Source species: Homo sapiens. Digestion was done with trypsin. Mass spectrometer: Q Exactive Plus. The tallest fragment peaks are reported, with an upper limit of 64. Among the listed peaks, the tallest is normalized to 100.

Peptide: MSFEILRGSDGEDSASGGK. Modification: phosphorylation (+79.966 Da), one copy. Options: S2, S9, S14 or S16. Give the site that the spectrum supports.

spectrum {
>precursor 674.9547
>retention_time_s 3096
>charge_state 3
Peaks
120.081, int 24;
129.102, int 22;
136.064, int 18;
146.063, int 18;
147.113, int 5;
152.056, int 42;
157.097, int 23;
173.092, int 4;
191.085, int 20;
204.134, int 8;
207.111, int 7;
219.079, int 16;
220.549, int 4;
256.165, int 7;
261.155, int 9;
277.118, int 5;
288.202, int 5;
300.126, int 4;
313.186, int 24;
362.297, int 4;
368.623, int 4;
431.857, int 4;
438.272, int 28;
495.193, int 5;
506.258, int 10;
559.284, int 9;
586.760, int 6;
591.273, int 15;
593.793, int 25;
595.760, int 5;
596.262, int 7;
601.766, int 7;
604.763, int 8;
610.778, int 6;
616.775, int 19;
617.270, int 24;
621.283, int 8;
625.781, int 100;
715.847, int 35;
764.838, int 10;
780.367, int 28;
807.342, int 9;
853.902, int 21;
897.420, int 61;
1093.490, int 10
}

The modification is assigned to S9: MSFEILRGS(+79.97)DGEDSASGGK. The evidence from y6 at 506.258, y7 at 621.283 and y9 at 807.342 fits S9 and not S14. S9, not S2, is consistent with b2 at 219.079, b4 at 495.193 and y15++ at 764.838. Looking at y6 at 506.258, y7 at 621.283 and y9 at 807.342, the match is with S9, not with S16.

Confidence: secure
Peak labels: 120.08 imm(F), 129.10 y1-H2O, 147.11 y1, 191.09 a2, 204.13 y2, 219.08 b2, 261.16 y3, 495.19 b4, 506.26 y6, 621.28 y7, 715.85 y15-H3PO4++, 764.84 y15++, 780.37 y16-H3PO4++, 807.34 y9, 853.90 y17-H3PO4++, 897.42 y18-H3PO4++